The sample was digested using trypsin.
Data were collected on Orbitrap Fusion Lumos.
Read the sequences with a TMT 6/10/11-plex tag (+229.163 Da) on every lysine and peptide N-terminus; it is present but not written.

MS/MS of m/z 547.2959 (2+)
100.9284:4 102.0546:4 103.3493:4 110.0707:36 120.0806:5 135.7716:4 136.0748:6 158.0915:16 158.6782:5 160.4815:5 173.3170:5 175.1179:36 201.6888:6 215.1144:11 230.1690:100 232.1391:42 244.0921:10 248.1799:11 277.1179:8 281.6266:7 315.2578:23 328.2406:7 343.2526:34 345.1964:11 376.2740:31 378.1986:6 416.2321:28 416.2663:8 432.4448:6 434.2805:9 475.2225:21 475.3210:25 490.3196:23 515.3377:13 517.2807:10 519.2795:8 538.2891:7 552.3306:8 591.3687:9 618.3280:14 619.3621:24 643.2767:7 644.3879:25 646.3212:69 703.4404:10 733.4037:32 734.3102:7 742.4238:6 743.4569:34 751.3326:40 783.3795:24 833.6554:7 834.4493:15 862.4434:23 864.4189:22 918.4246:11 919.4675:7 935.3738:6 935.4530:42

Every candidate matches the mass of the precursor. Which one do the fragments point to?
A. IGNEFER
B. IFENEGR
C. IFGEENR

The answer is B. Number of matched b and y ions: 4 for A, 10 for B and 5 for C.

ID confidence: high
Peak identities: immonium E at 102.0546 | immonium F at 120.0806 | y1-NH3 at 158.0915 | y1 at 175.1179 | y2-NH3 at 215.1144 | cleaved tag at 230.1690 | y2 at 232.1391 | a1 at 315.2578 | b1 at 343.2526 | y4 at 475.2225 | b2 at 490.3196 | p-H2O++ at 538.2891 | a3 at 591.3687 | b3 at 619.3621 | b4 at 733.4037 | y6-NH3 at 734.3102 | y6 at 751.3326 | a5 at 834.4493 | b5 at 862.4434 | b6 at 919.4675